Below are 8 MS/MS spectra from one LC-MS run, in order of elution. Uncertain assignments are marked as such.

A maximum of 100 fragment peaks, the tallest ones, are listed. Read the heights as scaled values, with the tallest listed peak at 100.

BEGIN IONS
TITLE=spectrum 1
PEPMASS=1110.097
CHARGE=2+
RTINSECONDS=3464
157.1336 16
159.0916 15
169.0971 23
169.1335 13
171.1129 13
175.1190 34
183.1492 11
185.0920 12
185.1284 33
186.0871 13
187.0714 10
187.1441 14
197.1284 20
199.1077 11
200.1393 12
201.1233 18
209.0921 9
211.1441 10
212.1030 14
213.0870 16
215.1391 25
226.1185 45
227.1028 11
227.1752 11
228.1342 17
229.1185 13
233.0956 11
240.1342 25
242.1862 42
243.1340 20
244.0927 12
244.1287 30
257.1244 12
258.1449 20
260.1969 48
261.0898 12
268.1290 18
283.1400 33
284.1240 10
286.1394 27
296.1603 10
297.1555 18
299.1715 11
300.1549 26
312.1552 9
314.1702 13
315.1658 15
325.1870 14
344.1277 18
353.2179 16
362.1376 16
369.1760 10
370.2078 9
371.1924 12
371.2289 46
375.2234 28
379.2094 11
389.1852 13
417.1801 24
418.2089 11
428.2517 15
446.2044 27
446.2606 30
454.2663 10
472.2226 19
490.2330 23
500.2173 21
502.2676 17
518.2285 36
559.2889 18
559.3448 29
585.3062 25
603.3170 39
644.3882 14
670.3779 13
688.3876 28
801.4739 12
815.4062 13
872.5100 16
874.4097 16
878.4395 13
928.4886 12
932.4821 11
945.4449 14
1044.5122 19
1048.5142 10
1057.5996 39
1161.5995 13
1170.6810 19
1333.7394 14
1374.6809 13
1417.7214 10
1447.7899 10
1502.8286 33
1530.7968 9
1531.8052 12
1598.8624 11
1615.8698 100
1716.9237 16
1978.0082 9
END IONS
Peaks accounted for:
y2 +KL	260.1969
y3 +D	375.2234
y4 +A	446.2606
y5 +L	559.3448
y6 +E	688.3876
y7 +I	801.4739
y8 +A	872.5100
y10 +GQ	1057.5996
y11 +I	1170.6810
y12 +Y	1333.7394
y13 +N	1447.7899
y15 +PA	1615.8698
y16 +T	1716.9237
b2 +LK	242.1862
b3 +E	371.2289
b4 +M	502.2676
b5 +T	603.3170
b9	1048.5142
b10 +I	1161.5995
b13 +GQA	1417.7214
b14 +I	1530.7968
y4-H2O	428.2517
y6-H2O	670.3779
b3-H2O	353.2179
b5-H2O	585.3062
int(GQA)	257.1244
int(PAN)	283.1400
int(AIE-H2O)	296.1603
int(IGQ)	299.1715
int(LAD)	300.1549
int(AIE)	314.1702
int(ADK)	315.1658
int(EMT-H2O)	344.1277
int(EMT)	362.1376
int(IGQA)	370.2078
int(KEM)	389.1852
int(PANY)	446.2044
int(KEMT)	490.2330
int(PANYI)	559.2889
b14 isotope	1531.8052
Candidate peptides:
#1 LKEMTPANYIGQAIELADKL via the M+1 peak (0.99)
Bonds covered: 15 of 19

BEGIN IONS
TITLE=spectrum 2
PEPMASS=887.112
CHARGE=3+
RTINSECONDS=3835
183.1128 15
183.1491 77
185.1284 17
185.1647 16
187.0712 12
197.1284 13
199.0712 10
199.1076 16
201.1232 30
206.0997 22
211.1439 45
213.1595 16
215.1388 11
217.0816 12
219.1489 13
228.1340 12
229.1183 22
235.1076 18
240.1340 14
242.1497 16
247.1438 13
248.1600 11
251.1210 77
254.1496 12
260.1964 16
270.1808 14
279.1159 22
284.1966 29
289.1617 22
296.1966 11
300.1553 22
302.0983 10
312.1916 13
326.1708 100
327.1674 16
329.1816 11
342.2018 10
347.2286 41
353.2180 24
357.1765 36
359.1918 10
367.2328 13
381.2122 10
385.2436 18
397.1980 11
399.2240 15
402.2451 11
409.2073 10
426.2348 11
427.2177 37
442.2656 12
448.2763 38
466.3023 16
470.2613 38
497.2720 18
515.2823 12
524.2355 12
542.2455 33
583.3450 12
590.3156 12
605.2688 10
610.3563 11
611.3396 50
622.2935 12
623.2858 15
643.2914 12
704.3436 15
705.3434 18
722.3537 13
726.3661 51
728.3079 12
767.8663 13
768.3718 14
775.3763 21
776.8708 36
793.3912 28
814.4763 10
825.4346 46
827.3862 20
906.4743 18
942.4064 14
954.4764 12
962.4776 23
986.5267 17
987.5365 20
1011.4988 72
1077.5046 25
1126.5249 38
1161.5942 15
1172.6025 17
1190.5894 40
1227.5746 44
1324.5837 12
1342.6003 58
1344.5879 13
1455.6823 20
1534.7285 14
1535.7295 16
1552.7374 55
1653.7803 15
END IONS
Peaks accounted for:
y2 +LK	260.1964
y3 +S	347.2286
y4 +T	448.2763
y5 +Y	611.3396
y6 +D	726.3661
y7 +V	825.4346
y8 +E	954.4764
y9 +G	1011.4988
y10 +D	1126.5249
y11 +T	1227.5746
y12 +D	1342.6003
y13 +L	1455.6823
y14 +P	1552.7374
y14++	776.8708
y15 +T	1653.7803
b2 +MF	279.1159
b6	623.2858
b7 +V	722.3537
b8 +A	793.3912
b9 +L	906.4743
y12-H2O	1324.5837
y14-H2O	1534.7285
y14-H2O++	767.8663
b6-H2O	605.2688
b7-H2O	704.3436
b8-H2O	775.3763
b10-H2O	987.5365
a2	251.1210
int(SI-H2O)	183.1128
int(PL-CO)	183.1491
int(AL)	185.1284
int(IV-CO)	185.1647
int(GE)	187.0712
int(DT-H2O)	199.0712
int(TP)	199.1076
int(SI)	201.1232
int(PL)	211.1439
int(IV)	213.1595
int(DT)	217.0816
int(LD)	229.1183
int(FS)	235.1076
int(IVA)	284.1966
int(DGE)	302.0983
int(TPL)	312.1916
int(PLD)	326.1708
int(ALVT)	385.2436
int(TPLD)	427.2177
int(PLDTD)	542.2455
b7-H2O isotope	705.3434
y14-H2O++ isotope	768.3718
y14-H2O isotope	1535.7295
Candidate peptides:
#1 MFSGSIVALVTPLDTDGEVDYTSLK via the M+1 peak (0.99)
Bonds covered: 19 of 24

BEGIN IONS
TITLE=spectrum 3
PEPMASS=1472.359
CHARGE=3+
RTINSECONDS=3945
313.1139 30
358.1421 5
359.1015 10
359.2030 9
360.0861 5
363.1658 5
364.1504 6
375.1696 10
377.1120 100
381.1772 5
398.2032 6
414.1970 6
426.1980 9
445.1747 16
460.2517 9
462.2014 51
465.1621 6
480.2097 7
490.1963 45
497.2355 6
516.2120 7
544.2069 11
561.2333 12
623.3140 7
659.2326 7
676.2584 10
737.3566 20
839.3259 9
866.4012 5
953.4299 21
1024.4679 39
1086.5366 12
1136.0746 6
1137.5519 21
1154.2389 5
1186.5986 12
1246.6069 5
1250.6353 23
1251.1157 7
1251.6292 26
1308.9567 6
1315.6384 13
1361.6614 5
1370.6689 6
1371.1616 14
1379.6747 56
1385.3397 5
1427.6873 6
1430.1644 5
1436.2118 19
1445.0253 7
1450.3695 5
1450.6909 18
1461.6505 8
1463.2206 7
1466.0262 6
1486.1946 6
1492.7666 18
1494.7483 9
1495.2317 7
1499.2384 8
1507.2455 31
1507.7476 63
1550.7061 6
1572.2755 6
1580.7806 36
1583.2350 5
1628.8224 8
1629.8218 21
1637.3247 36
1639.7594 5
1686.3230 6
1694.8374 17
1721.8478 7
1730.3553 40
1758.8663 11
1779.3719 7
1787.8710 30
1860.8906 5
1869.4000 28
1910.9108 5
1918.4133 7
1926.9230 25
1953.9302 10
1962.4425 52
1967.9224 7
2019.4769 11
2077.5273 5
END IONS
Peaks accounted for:
y3 +SPR	359.2030
y4 +T	460.2517
y5 +Y	623.3140
y6 +N	737.3566
y7 +E	866.4012
y8 +S	953.4299
y9 +A	1024.4679
y10 +I	1137.5519
y11 +L	1250.6353
y12 +E	1379.6747
y13 +I	1492.7666
y14 +H	1629.8218
y15 +E	1758.8663
y18++ +RQE	1086.5366
y19++ +V	1136.0746
y20++ +T	1186.5986
y21++ +E	1251.1157
y22++ +E	1315.6384
y24++ +IQ	1436.2118
y26++ +AA	1507.2455
y27++ +F	1580.7806
y28++ +L	1637.3247
y29++ +D	1694.8374
y30++ +A	1730.3553
y31++ +D	1787.8710
y32++ +Y	1869.4000
y33++ +D	1926.9230
y34++ +A	1962.4425
b3 +DM(ox)N	377.1120
b4 +I	490.1963
b5 +A	561.2333
b6 +D	676.2584
b7 +Y	839.3259
y12-H2O	1361.6614
y23-H2O++	1370.6689
y23-NH3++	1371.1616
y24-NH3++	1427.6873
y25-NH3++	1463.2206
y27-NH3++	1572.2755
y28-NH3++	1628.8224
y30-NH3++	1721.8478
y32-NH3++	1860.8906
y33-NH3++	1918.4133
y34-NH3++	1953.9302
b3-CH4SO	313.1139
b3-H2O	359.1015
b3-NH3	360.0861
b4-CH4SO	426.1980
b5-CH4SO	497.2355
b5-NH3	544.2069
b6-NH3	659.2326
a4	462.2014
int(M(ox)NI)	375.1696
int(NIAD)	414.1970
int(ADYD)	465.1621
y11 isotope	1251.6292
y26++ isotope	1507.7476
Candidate peptides:
#1 DM(ox)NIADYDADLFAAIQEETVRQEEHIELIASENYTSPR via the M+2 peak (0.99)
Bonds covered: 29 of 37

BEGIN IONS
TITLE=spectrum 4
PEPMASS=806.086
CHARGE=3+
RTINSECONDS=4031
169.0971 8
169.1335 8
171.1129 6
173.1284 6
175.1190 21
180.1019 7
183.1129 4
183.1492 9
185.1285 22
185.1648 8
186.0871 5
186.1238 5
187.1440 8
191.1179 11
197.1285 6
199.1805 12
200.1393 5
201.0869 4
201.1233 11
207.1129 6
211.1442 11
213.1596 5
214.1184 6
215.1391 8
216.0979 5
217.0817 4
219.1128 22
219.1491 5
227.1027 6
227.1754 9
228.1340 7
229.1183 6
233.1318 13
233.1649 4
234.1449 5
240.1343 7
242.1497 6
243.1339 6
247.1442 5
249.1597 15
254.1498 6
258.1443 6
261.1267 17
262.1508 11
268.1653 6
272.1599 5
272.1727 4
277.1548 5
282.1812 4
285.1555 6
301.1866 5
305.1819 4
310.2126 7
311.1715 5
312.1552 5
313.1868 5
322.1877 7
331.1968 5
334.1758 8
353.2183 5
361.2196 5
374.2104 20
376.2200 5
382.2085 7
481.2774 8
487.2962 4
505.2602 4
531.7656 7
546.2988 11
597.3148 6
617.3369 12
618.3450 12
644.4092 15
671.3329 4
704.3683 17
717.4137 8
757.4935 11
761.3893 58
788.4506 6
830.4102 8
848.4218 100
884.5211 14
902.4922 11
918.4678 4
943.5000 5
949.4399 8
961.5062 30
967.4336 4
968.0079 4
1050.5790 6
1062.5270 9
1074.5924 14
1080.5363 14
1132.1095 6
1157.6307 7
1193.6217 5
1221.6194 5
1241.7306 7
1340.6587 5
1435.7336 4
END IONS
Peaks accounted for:
y1 +R	175.1190
y2 +S	262.1508
y3 +V	361.2196
y5 +NA	546.2988
y6 +A	617.3369
y7 +S	704.3683
y8 +G	761.3893
y9 +S	848.4218
y10 +L	961.5062
y11 +L	1074.5924
y12 +M(ox)	1221.6194
b2 +IA	185.1285
b3 +S	272.1599
b10	1080.5363
b11 +I	1193.6217
b12 +M(ox)	1340.6587
y9-H2O	830.4102
y10-H2O	943.5000
y12-CH4SO	1157.6307
b3-H2O	254.1498
b9-H2O	949.4399
b10-H2O	1062.5270
b13-H2O	1435.7336
int(AV)	171.1129
int(LS-CO)	173.1284
int(LS-H2O)	183.1129
int(AN)	186.0871
int(TL-CO)	187.1440
int(TL-H2O)	197.1285
int(LI-CO)	199.1805
int(LS)	201.1233
int(TL)	215.1391
int(GSA)	216.0979
int(LI)	227.1754
int(IM(ox)-CO)	233.1318
int(LSG-H2O)	240.1343
int(LSG)	258.1443
int(IM(ox))	261.1267
int(NAV)	285.1555
int(LIM(ox))	374.2104
int(LIM(ox)L)	487.2962
y6 isotope	618.3450
Candidate peptides:
#1 IASFGNEFTLIM(ox)LLSGSANAVSR via the M+2 peak (0.99)
Bonds covered: 14 of 22

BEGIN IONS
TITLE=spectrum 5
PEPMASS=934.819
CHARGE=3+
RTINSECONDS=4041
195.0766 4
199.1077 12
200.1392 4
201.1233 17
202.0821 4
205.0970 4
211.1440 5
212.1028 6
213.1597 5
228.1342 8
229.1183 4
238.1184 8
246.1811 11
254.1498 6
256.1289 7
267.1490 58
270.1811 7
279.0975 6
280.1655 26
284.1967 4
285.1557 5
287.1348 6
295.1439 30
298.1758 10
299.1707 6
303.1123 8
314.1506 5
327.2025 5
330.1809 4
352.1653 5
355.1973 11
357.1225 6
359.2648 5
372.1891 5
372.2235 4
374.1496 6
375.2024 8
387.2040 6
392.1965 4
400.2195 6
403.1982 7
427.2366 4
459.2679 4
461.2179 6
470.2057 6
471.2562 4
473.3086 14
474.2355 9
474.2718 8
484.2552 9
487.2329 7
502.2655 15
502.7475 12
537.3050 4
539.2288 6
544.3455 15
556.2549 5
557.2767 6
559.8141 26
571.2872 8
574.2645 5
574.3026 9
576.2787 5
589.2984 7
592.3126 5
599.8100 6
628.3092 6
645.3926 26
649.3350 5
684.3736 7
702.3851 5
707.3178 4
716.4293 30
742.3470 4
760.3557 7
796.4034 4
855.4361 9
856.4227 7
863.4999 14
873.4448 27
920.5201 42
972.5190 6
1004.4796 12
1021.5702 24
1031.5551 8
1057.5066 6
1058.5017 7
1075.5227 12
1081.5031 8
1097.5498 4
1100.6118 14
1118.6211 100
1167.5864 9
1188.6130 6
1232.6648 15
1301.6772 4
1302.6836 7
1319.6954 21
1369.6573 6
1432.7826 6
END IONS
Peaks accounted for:
y2 +VK	246.1811
y3 +L	359.2648
y4 +N	473.3086
y5 +A	544.3455
y6 +T	645.3926
y7 +A	716.4293
y8 +F	863.4999
y9 +G	920.5201
y10 +T	1021.5702
y11 +P	1118.6211
y11++	559.8141
y12 +N	1232.6648
y13 +S	1319.6954
y14 +L	1432.7826
b2 +FF	295.1439
b3 +P	392.1965
b5 +SI	592.3126
b6 +G	649.3350
b7 +F	796.4034
b11	1167.5864
b13 +MA	1369.6573
y11-H2O	1100.6118
y13-H2O	1301.6772
b4-H2O	461.2179
b5-H2O	574.3026
a2	267.1490
int(PT)	199.1077
int(NL-CO)	200.1392
int(SI)	201.1233
int(SN)	202.0821
int(GF)	205.0970
int(NP)	212.1028
int(LV)	213.1597
int(NL)	228.1342
int(PTG-H2O)	238.1184
int(PTG)	256.1289
int(PSI-H2O)	280.1655
int(IGN)	285.1557
int(TAN)	287.1348
int(PSI)	298.1758
int(ANL)	299.1707
int(GNM)	303.1123
int(NLV)	327.2025
int(PSIG)	355.1973
int(SIGN)	372.1891
int(GNMA)	374.1496
int(TANL)	400.2195
int(MALS)	403.1982
int(PTGFA)	474.2355
int(PSIGF)	502.2655
int(PSIGFS)	589.2984
y13-H2O isotope	1302.6836
Candidate peptides:
#1 FFPSIGFSIGNMALSNPTGFATANLVK via the M+1 peak (0.99)
Bonds covered: 19 of 26

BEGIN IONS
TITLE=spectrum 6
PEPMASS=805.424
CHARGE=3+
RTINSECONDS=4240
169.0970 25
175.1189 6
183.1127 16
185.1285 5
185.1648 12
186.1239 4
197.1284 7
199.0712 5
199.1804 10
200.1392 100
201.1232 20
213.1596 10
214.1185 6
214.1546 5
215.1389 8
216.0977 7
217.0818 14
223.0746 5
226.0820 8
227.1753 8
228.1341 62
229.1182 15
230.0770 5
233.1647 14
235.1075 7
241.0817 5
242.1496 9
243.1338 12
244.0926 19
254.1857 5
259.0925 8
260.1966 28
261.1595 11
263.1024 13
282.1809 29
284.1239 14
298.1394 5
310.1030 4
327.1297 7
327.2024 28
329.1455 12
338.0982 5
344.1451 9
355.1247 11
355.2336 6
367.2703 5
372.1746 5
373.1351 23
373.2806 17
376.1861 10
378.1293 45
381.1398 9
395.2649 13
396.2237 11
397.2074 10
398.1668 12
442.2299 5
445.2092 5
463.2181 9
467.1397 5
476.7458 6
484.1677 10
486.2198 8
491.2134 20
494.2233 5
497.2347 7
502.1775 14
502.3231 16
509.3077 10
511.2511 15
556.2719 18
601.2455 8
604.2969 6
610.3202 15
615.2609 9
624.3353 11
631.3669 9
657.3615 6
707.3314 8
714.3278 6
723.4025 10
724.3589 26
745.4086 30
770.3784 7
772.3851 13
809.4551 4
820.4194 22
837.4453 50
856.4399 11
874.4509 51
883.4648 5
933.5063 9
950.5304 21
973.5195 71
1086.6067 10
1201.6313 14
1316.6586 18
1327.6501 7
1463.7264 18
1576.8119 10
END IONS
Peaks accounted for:
y2 +LK	260.1966
y3 +I	373.2806
y4 +E	502.3231
y5 +E	631.3669
y6 +N	745.4086
y7 +E	874.4509
y8 +V	973.5195
y9 +I	1086.6067
y10 +D	1201.6313
y11 +D	1316.6586
y12 +F	1463.7264
y13 +I	1576.8119
b2 +NI	228.1341
b3 +V	327.2024
b5 +ND	556.2719
b7 +PA	724.3589
b8 +I	837.4453
b9 +I	950.5304
b12 +FDD	1327.6501
y7-H2O	856.4399
b7-NH3	707.3314
b8-NH3	820.4194
b9-NH3	933.5063
a2	200.1392
a8	809.4551
int(PA)	169.0970
int(AI)	185.1285
int(IV-CO)	185.1648
int(VN-CO)	186.1239
int(II-CO)	199.1804
int(DI-CO)	201.1232
int(IV)	213.1596
int(VN)	214.1185
int(EI-CO)	215.1389
int(EN-CO)	216.0977
int(EN-H2O)	226.0820
int(II)	227.1753
int(DI)	229.1182
int(ND)	230.0770
int(IF-CO)	233.1647
int(FD-CO)	235.1075
int(EE-H2O)	241.0817
int(EI)	243.1338
int(EN)	244.0926
int(EE)	259.0925
int(IF)	261.1595
int(FD)	263.1024
int(PAI)	282.1809
int(DPA)	284.1239
int(NDP)	327.1297
int(VND)	329.1455
int(DDI)	344.1451
int(ENE-H2O)	355.1247
int(EEI)	372.1746
int(ENE)	373.1351
int(IFD)	376.1861
int(FDD)	378.1293
int(PAII)	395.2649
int(DPAI)	397.2074
int(NDPA)	398.1668
int(IVND)	442.2299
int(NEEI)	486.2198
int(IFDD)	491.2134
int(ENEE)	502.1775
int(PAIIFD)	657.3615
Candidate peptides:
#1 NIVNDPAIIFDDIVENEEILK via the M+1 peak (0.99)
Bonds covered: 16 of 20

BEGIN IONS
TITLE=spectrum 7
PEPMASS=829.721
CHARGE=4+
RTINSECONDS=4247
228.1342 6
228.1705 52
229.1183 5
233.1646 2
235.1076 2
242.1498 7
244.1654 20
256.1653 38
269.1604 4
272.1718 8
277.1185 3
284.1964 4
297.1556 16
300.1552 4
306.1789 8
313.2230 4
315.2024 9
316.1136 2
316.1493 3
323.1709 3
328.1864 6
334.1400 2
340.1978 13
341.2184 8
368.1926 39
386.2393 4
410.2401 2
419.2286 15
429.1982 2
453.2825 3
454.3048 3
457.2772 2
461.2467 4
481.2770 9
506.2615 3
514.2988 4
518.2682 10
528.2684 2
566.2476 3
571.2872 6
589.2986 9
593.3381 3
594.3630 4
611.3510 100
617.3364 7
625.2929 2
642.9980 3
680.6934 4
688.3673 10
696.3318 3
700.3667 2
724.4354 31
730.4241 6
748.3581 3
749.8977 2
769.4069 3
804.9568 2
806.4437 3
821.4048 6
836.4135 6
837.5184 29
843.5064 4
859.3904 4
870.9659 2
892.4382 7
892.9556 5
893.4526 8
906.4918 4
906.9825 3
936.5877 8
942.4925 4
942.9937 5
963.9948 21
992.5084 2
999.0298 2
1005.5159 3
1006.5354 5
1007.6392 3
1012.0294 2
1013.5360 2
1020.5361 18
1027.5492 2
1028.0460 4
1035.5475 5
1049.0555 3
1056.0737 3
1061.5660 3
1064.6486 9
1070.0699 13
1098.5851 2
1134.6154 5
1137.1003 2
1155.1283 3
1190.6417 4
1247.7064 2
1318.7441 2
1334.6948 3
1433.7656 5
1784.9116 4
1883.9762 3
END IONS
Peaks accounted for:
y2 +PK	244.1654
y3 +A	315.2024
y4 +A	386.2393
y5 +A	457.2772
y6 +G	514.2988
y7 +P	611.3510
y7++	306.1789
y8 +I	724.4354
y9 +L	837.5184
y10 +V	936.5877
y12 +GA	1064.6486
b2 +(cam)-VV	256.1653
b3 +Y	419.2286
b4 +S	506.2615
b7 +TVD	821.4048
b8 +A	892.4382
b9 +I	1005.5159
b12++ +EKH	700.3667
b13++ +V	749.8977
b14++ +L	806.4437
b15++ +E	870.9659
b17++ +AD	963.9948
b17+++	642.9980
b18++ +L	1020.5361
b18+++	680.6934
b19++ +V	1070.0699
b21++ +IG	1155.1283
b22++ +A	1190.6417
b5-H2O	589.2986
b6-H2O	688.3673
b18-NH3++	1012.0294
b19-NH3++	1061.5660
a2	228.1705
int(GAV)	228.1342
int(DL)	229.1183
int(IGA)	242.1498
int(AVL)	284.1964
int(PGAA)	297.1556
int(DAI)	300.1552
int(EAD)	316.1136
int(TVD)	316.1493
int(DLV)	328.1864
int(VIGA)	341.2184
int(PGAAA)	368.1926
int(DAIE)	429.1982
Candidate peptides:
#1 (cam)-VVYSTVDAIEKHVLEADLVIGAVLIPGAAAPK (0.70)
#2 another sequence or form (0.30)

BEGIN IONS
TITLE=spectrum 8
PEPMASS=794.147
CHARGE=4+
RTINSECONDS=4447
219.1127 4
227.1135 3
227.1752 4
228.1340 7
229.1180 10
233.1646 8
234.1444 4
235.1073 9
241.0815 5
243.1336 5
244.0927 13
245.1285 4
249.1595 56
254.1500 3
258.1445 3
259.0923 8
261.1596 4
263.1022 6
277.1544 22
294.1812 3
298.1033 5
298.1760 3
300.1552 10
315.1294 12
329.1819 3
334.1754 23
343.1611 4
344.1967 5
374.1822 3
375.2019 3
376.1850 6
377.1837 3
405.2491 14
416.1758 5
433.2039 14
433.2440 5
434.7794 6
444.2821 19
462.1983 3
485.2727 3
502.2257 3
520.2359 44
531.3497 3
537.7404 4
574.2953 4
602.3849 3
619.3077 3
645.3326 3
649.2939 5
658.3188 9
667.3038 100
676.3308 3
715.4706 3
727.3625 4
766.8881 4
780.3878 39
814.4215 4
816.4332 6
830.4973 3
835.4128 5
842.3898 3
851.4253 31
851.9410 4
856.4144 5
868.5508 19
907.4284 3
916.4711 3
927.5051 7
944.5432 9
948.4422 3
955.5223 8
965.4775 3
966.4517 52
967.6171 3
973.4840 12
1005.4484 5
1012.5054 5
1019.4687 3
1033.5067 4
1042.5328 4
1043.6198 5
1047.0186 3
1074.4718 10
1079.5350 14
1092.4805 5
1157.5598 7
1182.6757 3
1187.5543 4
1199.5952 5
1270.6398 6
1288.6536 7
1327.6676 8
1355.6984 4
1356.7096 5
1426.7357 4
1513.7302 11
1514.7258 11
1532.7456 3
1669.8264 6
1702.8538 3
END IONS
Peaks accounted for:
y3 +REE	433.2039
y4 +S	520.2359
y5 +F	667.3038
y6 +L	780.3878
y7 +A	851.4253
y8 +D	966.4517
y9 +I	1079.5350
b2 +YI	277.1544
b3 +G	334.1754
b4 +V	433.2440
b6 +GE	619.3077
b7 +G	676.3308
b10 +IDD	1019.4687
b12 +LR	1288.6536
b14++ +PF	766.8881
b16++ +VA	851.9410
b18++ +QD	973.4840
b19++ +F	1047.0186
y2-H2O	259.0923
y3-NH3	416.1758
y4-H2O	502.2257
y5-H2O	649.2939
y8-H2O	948.4422
b7-H2O	658.3188
b12-H2O	1270.6398
a2	249.1595
a4	405.2491
int(ID)	229.1180
int(FI-CO)	233.1646
int(FS)	235.1073
int(QD)	244.0927
int(PF)	245.1285
int(FI)	261.1596
int(DF)	263.1022
int(EGI)	300.1552
int(AQD)	315.1294
int(GVGE)	343.1611
int(PFV)	344.1967
int(DFI)	376.1850
int(AQDF)	462.1983
Candidate peptides:
#1 YIGVGEGIDDLRPFVAQDFIDALFSREE via the M+2 peak (0.99)
Bonds covered: 17 of 27

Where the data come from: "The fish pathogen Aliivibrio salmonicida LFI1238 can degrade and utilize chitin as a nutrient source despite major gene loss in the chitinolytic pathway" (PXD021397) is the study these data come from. Sample source (organism): Aliivibrio salmonicida LFI1238. Experimental condition: strain: LFI1238; medium: minimal medium with 1% beta-chitin as sole carbon source; time: mid-exponential phase. The proteins underwent trypsin digestion. Fragmentation was carried out by HCD, with Q Exactive as the instrument.